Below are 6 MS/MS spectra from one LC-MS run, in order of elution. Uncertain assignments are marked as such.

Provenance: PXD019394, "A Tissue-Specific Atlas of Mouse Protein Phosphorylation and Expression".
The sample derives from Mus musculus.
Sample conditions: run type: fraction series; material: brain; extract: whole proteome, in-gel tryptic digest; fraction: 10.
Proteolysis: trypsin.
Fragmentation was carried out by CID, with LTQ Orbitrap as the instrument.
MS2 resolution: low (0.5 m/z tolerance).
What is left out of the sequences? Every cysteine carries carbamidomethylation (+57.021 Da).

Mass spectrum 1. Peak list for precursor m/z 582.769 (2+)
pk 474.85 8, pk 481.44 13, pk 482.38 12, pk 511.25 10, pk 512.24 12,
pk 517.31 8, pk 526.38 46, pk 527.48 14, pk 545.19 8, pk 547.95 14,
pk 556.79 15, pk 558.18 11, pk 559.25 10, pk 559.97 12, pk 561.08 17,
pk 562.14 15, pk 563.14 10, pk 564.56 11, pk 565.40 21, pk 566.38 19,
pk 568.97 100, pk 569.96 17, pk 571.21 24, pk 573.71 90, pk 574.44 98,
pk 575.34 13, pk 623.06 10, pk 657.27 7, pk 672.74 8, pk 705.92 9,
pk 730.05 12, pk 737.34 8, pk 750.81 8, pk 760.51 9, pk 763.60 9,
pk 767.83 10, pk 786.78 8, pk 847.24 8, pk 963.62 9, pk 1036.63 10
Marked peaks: no ion series assigned
Top candidate: no peptide assigned

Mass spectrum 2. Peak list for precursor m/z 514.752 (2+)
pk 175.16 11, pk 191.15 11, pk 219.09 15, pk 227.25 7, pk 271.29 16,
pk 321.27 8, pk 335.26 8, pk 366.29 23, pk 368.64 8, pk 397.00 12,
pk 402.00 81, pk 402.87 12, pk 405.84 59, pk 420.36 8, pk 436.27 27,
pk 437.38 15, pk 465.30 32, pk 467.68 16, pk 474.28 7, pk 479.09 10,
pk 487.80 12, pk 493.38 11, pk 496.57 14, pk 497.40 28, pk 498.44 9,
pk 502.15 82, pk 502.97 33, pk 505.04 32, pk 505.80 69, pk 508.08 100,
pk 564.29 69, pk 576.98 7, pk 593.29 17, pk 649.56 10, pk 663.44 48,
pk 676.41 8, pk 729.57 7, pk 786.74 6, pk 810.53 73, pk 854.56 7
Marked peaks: no ion series assigned
Top candidate: no reliable match

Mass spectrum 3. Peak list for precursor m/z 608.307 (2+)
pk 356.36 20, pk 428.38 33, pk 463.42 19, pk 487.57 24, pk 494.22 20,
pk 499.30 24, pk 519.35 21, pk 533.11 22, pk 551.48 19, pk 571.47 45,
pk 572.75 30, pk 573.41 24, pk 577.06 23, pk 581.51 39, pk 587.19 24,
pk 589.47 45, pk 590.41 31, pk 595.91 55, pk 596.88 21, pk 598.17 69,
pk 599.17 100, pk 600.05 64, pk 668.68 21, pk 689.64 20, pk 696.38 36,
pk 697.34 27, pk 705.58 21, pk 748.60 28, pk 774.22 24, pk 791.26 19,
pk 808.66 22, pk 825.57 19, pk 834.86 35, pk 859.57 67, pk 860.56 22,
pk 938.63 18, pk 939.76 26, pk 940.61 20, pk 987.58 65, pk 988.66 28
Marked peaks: no ion series assigned
Top candidate: no reliable match

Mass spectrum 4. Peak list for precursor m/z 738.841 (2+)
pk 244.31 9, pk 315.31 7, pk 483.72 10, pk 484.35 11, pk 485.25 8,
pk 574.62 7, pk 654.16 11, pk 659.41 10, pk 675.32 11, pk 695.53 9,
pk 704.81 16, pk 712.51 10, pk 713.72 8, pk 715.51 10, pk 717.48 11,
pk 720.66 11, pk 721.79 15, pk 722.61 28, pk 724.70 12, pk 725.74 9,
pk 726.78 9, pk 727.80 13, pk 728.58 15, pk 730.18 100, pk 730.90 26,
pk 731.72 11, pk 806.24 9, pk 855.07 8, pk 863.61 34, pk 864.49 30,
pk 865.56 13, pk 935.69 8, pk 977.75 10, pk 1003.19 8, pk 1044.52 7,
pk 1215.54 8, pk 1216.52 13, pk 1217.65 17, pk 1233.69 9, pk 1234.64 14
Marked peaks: 244.31: y2, 315.31: b2, 484.35: b4-NH3, 654.16: b6-NH3, 659.41: y6, 730.18: prec-H2O++, 806.24: y7, 863.61: y8, 1003.19: b9, 1215.54: b11-H2O, 1216.52: b11-NH3, 1233.69: b11
Top candidate: QWADIGFQGDDPK
Reliability: 0.90
Could also be: nothing close
Molecular formula: C66H93N17O22; Protein match: ELMO domain-containing protein 2 (Elmod2, Q8BGF6); Protein positions: 151-163

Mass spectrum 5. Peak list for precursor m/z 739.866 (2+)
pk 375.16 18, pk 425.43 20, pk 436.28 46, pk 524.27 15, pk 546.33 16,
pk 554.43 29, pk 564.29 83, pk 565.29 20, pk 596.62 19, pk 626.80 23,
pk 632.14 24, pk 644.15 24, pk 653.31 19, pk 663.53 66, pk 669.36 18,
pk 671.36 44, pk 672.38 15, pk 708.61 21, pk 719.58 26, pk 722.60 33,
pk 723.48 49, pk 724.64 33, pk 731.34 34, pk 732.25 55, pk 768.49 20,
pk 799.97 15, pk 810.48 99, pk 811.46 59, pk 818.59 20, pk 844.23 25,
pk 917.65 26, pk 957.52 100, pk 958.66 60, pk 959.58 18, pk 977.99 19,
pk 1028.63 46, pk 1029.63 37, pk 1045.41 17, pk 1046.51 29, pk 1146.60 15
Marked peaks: no ion series assigned
Top candidate: unknown

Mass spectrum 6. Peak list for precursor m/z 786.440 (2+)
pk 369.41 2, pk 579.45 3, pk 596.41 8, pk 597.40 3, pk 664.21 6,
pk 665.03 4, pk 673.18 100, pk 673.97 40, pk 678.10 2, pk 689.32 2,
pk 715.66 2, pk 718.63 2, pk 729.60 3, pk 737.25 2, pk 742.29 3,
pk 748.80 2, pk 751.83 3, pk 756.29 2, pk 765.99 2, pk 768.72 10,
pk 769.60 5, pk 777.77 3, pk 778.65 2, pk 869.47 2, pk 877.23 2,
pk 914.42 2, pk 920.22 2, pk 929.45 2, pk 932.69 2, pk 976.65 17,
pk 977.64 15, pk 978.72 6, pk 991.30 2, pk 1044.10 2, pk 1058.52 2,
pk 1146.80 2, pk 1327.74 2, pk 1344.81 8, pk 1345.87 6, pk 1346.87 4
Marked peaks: no ion series assigned
Top candidate: unassigned